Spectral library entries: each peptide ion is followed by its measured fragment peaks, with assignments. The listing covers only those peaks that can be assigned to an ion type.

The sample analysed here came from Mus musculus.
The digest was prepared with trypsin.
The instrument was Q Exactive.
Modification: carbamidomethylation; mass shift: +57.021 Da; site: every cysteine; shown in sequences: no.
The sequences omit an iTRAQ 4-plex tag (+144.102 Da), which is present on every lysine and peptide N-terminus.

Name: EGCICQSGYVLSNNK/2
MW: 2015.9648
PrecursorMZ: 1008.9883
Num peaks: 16
145.11 75 intact tag
246.16 36 a_1
274.15 32 b_1
291.21 91 y_1
405.26 36 y_2
463.21 57 a_3
491.20 100 b_3
519.30 35 y_3
576.29 47 a_4
604.28 33 b_4
719.42 46 y_5
736.33 26 a_5
764.32 28 b_5
981.54 20 y_7
1036.43 41 b_8
1199.50 25 b_9
Estimated confidence: very strong, 99%

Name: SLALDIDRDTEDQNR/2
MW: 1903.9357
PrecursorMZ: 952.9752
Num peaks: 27
112.09 7 imm. R-NH3
145.11 22 intact tag
158.09 11 y_1-NH3
175.12 62 y_1
204.15 14 a_1
232.14 29 b_1
272.14 24 y_2-NH3
317.23 12 a_2
345.23 42 b_2
388.27 25 a_3
399.21 11 y_3-H2O
416.26 62 b_3
417.22 100 y_3
517.24 21 y_8(2+)
529.35 22 b_4
532.25 13 y_4
631.29 34 y_10(2+)
644.37 56 b_5
762.34 31 y_6
860.34 15 y_7-NH3
872.49 12 b_7
877.37 28 y_7
943.97 14 precursor-H2O(2+)
944.46 17 precursor-NH3(2+)
1131.46 10 y_9-NH3
1143.61 14 b_9
1488.73 28 b_12
Estimated confidence: very strong, 99%

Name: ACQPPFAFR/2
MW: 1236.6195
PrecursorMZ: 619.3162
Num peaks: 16
101.07 12 imm. Q
120.08 38 imm. F
145.11 45 intact tag
158.09 13 y_1-NH3
175.12 72 y_1
188.15 12 a_1
216.15 14 b_1
376.18 17 b_2
413.22 16 int(PPFA)
476.24 19 a_3
504.24 46 b_3
637.35 16 y_5
717.37 25 y_6-NH3
734.40 100 y_6
862.46 15 y_7
1022.49 37 y_8
Estimated confidence: very strong, 99%